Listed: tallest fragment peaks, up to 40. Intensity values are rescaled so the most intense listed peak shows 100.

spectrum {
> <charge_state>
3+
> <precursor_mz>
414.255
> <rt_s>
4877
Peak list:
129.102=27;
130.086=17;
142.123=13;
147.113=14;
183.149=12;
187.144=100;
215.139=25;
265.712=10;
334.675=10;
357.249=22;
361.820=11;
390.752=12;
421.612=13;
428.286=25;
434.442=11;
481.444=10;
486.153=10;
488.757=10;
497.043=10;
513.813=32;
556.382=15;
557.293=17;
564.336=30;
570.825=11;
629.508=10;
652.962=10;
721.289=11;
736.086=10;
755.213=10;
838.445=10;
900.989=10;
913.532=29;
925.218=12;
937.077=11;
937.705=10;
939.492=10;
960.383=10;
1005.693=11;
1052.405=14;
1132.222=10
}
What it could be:
1. LTLDELKAPLK (99%)
Elemental formula: C57H101N13O17
Calculated mass: 1239.7438 Da
Matched intensity: 53%
Bonds covered: 7 of 10
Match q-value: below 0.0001
Organism: Chlamydomonas reinhardtii
Neutral mass: 1239.743 Da
Order taken from the database: D4-L6, P9-L10
Peaks accounted for: 187.144 is a2 | 513.813 is y9++ | 564.336 is y10++ | 913.532 is y8 | 129.102 is y1-H2O | 428.286 is y4 | 215.139 is b2 | 357.249 is y3 | 130.086 is y1-NH3 | 556.382 is y5 | 147.113 is y1 | 390.752 is y7-H2O++

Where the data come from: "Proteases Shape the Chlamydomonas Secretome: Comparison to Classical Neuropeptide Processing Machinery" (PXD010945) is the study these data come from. Species sampled: Chlamydomonas reinhardtii. Recorded for this sample: material: soluble secretome of mating gametes; extract: SDS-PAGE gel slice, tryptic digest. Peptides were produced with trypsin as the protease. Instrument: Orbitrap Fusion.